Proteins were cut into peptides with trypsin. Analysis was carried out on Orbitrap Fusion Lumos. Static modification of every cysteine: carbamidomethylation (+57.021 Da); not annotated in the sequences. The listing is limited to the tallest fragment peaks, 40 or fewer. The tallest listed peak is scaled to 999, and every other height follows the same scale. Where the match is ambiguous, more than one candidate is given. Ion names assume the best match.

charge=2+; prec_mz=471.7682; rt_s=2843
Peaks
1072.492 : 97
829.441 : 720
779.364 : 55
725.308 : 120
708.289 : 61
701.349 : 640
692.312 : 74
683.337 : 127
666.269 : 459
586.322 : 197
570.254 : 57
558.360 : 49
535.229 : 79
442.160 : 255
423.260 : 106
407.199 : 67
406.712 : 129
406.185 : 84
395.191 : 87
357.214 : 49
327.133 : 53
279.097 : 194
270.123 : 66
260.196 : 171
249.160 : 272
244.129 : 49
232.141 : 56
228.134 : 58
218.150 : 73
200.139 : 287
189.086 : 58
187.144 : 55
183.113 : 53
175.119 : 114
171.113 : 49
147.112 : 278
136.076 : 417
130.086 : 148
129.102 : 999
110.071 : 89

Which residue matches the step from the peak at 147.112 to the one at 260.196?
Between the peaks lies a gap of 113.084, matching leucine or isoleucine (L/I), for which the residue mass is 113.084.

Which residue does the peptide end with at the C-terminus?
Lysine (K).

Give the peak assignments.
147.112 -> y1 | 260.196 -> y2 | 423.260 -> y3 | 586.322 -> y4 | 701.349 -> y5 | 829.441 -> y6 | 357.214 -> b3 | 683.337 -> b5 | 129.102 -> y1-H2O | 130.086 -> y1-NH3 | 406.712 -> y6-NH3++ | 244.129 -> KD internal | 279.097 -> DY internal | 327.133 -> YY internal | 442.160 -> DYY internal | 570.254 -> KDYY internal | 136.076 -> immonium Y

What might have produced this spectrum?
IKDYYLK (confidence 0.99)

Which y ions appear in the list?
y1, y2, y3, y4, y5 and y6.

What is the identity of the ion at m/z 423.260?
It is y3 at m/z 423.260: the last 3 residues (YLK), charge 1+.

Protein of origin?
Uncharacterized protein (g.26515, A0A1B6G612, Cuerna arida), residues 65 to 71.